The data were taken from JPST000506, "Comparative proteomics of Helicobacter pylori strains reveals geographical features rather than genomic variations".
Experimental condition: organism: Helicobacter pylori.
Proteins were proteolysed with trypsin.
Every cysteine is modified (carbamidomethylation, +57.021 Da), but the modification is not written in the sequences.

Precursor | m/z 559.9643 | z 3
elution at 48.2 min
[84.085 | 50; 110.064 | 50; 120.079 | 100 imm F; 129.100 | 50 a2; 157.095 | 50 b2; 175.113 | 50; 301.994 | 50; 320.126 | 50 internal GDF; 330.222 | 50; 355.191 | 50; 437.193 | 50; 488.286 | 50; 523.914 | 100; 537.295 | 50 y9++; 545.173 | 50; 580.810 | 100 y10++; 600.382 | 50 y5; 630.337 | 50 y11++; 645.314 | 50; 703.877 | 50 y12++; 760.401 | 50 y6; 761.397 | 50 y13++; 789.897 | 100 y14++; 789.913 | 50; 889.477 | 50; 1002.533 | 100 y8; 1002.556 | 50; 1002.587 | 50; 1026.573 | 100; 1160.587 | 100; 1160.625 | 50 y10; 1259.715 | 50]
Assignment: VGDFVSAIECRPLSK
ID confidence: 0.99
Other contenders: none
PTMs: only the fixed ones
Molecular formula: C73H120N20O23S
Error: +9.2 ppm
Matched intensity: 46%
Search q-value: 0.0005
Species: Helicobacter pylori
Observed mass: 1676.871 Da